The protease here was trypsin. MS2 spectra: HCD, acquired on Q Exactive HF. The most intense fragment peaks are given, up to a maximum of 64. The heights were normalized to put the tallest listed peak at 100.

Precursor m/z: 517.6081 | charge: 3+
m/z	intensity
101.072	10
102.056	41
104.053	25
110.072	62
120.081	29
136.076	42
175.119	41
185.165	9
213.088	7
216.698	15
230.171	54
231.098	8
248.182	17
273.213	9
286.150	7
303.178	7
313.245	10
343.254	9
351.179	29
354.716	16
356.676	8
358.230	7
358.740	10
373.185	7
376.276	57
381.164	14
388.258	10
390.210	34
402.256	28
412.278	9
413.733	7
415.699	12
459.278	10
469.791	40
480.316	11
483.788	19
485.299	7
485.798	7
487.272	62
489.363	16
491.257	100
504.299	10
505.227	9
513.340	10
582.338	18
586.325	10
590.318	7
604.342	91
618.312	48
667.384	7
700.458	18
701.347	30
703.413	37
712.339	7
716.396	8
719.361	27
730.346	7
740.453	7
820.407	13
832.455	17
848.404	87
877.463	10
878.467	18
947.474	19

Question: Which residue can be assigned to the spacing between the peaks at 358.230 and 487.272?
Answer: It works out to 129.042, which fits glutamate (E) (residue mass 129.043).

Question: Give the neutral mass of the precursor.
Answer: From (m/z − 1.00728) × 3 we get 1549.802 Da.

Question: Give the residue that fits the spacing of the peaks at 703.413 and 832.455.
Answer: Gap of 129.042 observed, consistent with residue mass 129.043 for glutamate (E).

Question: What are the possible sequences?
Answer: (+229.16)-AGEMTEVLTSQR
Confidence: 99%

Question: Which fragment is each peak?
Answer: 101.072 immonium Q; 102.056 immonium E; 104.053 immonium M; 175.119 y1; 213.088 internal TE-H2O; 230.171 cleaved tag; 231.098 internal TE; 273.213 a1; 286.150 y2-NH3; 303.178 y2; 358.230 b2; 373.185 y3-NH3; 390.210 y3; 459.278 a3; 487.272 b3; 491.257 y4; 590.318 a4; 604.342 y5; 618.312 b4; 701.347 b5-H2O; 703.413 y6; 719.361 b5; 820.407 a6; 832.455 y7; 848.404 b6; 947.474 b7

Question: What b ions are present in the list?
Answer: b2, b3, b4, b5, b6 and b7.